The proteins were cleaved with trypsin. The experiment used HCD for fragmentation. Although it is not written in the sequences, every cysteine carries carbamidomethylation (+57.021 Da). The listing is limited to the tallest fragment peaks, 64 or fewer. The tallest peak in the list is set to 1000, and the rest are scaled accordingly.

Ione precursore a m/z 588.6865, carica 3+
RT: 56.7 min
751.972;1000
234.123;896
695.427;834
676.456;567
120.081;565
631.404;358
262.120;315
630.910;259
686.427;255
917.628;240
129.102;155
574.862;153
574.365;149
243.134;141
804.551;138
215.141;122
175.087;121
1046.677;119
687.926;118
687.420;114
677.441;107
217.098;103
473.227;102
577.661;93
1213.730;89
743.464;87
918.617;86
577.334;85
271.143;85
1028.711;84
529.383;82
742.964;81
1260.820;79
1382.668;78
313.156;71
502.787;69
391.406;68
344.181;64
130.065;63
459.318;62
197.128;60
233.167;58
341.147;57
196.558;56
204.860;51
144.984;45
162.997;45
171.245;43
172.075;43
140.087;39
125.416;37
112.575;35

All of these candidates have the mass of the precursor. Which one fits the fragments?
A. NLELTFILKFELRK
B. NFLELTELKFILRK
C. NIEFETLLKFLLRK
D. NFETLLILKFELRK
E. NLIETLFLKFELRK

NFLELTELKFILRK, option B.

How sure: almost certain, 99%
Fragment assignments: imm F = 120.081, y1-H2O = 129.102, int. LT-H2O = 197.128, int. LT = 215.141, a2 = 234.123, int. LE = 243.134, b2 = 262.120, int. ELT = 344.181, y7(2+) = 459.318, int. ELTE = 473.227, y4 = 529.383, y9(2+) = 574.365, y9(2+) 13C = 574.862, y10(2+) = 630.910, y5 = 676.456, y11-H2O(2+) = 686.427, y11(2+) = 695.427, y12-H2O(2+) = 742.964, y12-NH3(2+) = 743.464, y12(2+) = 751.972, y6 = 804.551, y7 = 917.628, y8 = 1046.677, y10 = 1260.820